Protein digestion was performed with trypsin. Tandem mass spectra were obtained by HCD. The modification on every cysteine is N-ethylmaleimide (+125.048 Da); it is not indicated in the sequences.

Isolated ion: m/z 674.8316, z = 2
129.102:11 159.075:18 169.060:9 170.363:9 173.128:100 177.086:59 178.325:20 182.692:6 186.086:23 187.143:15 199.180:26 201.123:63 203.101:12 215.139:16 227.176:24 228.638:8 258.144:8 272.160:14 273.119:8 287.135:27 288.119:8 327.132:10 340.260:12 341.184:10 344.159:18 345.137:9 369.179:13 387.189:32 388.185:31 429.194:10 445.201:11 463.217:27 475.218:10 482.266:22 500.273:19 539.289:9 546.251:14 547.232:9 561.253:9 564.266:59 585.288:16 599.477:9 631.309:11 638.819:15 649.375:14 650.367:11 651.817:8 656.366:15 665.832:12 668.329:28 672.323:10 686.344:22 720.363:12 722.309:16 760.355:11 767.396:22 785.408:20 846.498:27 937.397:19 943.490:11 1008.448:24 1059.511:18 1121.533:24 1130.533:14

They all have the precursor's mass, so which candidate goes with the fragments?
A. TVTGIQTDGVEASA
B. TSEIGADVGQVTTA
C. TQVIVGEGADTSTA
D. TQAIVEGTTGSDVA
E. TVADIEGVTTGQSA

The answer is E. Matched b and y ions: 2 for A, 0 for B, 0 for C, 0 for D and 10 for E.

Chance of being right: 0.99
Fragment assignments:
* 173.13 = a2+
* 201.12 = b2+
* 564.27 = y6+
* 177.09 = y2+
* 387.19 = b4+
* 388.19 = internal TTGQ
* 668.33 = b7-H2O+
* 463.22 = y5+
* 287.14 = y3-H2O+
* 186.09 = internal GQ
* 686.34 = b7+
* 767.40 = b8-H2O+
* 482.27 = b5-H2O+
* 785.41 = b8+
* 500.27 = b5+
* 344.16 = y4-H2O+
* 1059.51 = y11-H2O+
* 159.08 = y2-H2O+
* 1130.53 = y12-H2O+
* 272.16 = b3+
* 546.25 = y6-H2O+
* 369.18 = b4-H2O+
* 203.10 = internal TT
* 665.83 = prec-H2O++
* 720.36 = y8+
* 445.20 = y5-H2O+
* 345.14 = y4-NH3+
* 547.23 = y6-NH3+
* 273.12 = internal GQS
* 258.14 = internal GVT
* 288.12 = y3-NH3+